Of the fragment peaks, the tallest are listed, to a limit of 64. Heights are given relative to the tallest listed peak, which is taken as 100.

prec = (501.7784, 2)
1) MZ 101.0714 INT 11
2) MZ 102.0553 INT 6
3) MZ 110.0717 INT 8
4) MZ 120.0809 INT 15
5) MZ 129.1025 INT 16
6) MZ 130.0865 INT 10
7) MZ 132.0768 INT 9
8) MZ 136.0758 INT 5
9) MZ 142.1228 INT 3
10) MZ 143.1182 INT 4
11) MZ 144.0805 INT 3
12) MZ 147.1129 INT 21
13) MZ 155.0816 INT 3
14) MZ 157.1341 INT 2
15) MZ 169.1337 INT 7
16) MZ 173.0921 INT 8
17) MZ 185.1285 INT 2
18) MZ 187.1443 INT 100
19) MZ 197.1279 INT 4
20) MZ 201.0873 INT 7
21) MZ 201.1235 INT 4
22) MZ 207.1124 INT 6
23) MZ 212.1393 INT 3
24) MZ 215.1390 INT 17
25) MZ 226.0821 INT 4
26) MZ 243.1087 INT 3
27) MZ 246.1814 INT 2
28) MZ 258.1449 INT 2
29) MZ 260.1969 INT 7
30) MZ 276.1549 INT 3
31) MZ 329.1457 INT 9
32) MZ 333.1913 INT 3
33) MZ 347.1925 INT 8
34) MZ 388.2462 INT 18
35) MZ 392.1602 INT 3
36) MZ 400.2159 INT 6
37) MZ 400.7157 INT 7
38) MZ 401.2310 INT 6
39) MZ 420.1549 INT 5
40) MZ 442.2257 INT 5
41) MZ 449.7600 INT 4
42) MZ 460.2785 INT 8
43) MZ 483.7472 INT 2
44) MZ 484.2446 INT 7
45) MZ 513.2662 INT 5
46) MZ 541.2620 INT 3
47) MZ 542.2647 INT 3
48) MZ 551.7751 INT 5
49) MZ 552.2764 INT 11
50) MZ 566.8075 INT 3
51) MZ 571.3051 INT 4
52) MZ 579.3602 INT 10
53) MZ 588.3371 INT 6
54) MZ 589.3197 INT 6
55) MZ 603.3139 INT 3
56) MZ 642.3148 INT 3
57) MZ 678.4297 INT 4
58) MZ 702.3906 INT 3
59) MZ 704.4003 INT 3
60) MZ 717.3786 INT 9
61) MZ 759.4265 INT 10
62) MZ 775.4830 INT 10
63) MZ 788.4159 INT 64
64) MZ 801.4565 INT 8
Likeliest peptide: TIAEQLAEK, probability 99%
Explained intensity: 57%
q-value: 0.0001
Taxon: Mus musculus
Observed mass: 1001.542 Da
Stretches of unproven order: T1-I2
Annotated peaks: imm Q at 101.0714 | imm E at 102.0553 | y1-H2O+ at 129.1025 | y1-NH3+ at 130.0865 | y1+ at 147.1129 | int IA-CO at 157.1341 | int AE-CO at 173.0921 | int IA at 185.1285 | a2+ at 187.1443 | b2-H2O+ at 197.1279 | int AE at 201.0873 | b2+ at 215.1390 | y2-H2O+ at 258.1449 | y2+ at 276.1549 | int AEQ at 329.1457 | y3+ at 347.1925 | y4+ at 460.2785 | y5-NH3+ at 571.3051 | y5+ at 588.3371 | y6+ at 717.3786 | y7+ at 788.4159

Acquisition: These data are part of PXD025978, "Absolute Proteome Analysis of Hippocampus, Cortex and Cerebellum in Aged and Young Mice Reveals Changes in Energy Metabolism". Organism(s): Mus musculus. Conditions of this sample: strain: C57BL/10J; extract: SDS lysate, MED FASP LysC and trypsin digest. Digestion enzyme: trypsin. How were the spectra acquired? On Q Exactive HF, using HCD.